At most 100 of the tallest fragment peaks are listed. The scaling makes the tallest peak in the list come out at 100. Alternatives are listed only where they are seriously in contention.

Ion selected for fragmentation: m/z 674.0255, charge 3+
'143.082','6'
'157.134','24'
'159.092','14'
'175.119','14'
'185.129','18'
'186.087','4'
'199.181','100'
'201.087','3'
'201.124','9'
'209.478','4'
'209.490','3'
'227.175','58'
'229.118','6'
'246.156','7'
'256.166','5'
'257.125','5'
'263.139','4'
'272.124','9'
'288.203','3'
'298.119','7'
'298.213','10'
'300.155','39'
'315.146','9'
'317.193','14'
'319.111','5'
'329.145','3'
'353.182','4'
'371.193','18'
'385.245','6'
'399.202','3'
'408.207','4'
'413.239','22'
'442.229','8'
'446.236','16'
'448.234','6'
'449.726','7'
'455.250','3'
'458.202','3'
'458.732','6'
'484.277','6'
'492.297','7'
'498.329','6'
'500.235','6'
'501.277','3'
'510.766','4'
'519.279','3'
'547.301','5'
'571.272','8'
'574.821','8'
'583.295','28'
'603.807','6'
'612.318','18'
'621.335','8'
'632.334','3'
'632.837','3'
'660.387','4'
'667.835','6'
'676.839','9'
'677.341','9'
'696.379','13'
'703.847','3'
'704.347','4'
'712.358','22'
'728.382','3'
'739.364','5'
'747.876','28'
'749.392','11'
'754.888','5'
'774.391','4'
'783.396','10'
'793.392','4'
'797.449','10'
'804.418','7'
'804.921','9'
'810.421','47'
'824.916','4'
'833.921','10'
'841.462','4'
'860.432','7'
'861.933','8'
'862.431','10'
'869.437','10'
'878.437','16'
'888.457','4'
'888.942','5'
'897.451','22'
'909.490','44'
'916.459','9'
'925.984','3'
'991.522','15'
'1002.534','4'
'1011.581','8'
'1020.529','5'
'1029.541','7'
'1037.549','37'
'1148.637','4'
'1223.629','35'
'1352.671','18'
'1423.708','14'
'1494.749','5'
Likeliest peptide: LLADIAAEWQVNLHEAAR
ID confidence: confident, 99%
Monoisotopic mass: 2019.0538 Da
Error: +0.4 ppm
Matched intensity: 74%
Bonds covered: 16 of 17
Protein: D-aminoacylase (H16_B1209, Q0K1X5)
Organism: Cupriavidus necator
Order not fixed by the main ion series: none
Assignments: 199.181 a2; 227.175 b2; 810.421 y7; 909.490 y8; 300.155 int. LAD; 1037.549 y9; 1223.629 y10; 747.876 y13(2+); 583.295 y5; 157.134 int. LA-CO; 413.239 b4; 712.358 y12(2+); 897.451 y16(2+); 185.129 int. LA; 371.193 int. ADIA; 612.318 y10(2+); 1352.671 y11; 446.236 y4; 159.092 immonium W; 1423.708 y12; 317.193 y3; 175.119 y1; 696.379 y6; 862.431 y15(2+) isotope; 298.213 b3; 677.341 y11(2+) isotope; 272.124 int. AAE; 201.124 int. DI-CO; 804.921 y14(2+) isotope; 676.839 y11(2+); 315.146 int. WQ; 861.933 y15(2+); 246.156 y2; 804.418 y14(2+); 667.835 y11-H2O(2+); 229.118 int. DI; 385.245 a4; 143.082 int. AA; 603.807 y10-NH3(2+); 1020.529 y9-NH3; 1494.749 y13; 256.166 int. IAA; 739.364 y13-NH3(2+); 888.942 y16-NH3(2+); 704.347 y12-NH3(2+) isotope; 510.766 y9-NH3(2+); 793.392 y7-NH3; 458.202 int. AAEW; 201.087 int. AE; 519.279 y9(2+); 455.250 y8(2+); 703.847 y12-NH3(2+)

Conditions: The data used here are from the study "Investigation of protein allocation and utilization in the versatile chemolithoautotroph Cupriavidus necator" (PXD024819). Sampled organism(s): Cupriavidus necator H16. Sample conditions: strain: H16 (DSM 428); genome: GCA_000009285.2; material: whole cells; setting: chemostat steady state; medium: minimal medium, ammonium limitation (fructose carbon source); dilution rate: 0.25 per hour. For digestion, trypsin was used. Which instrument and fragmentation? Q Exactive HF and HCD.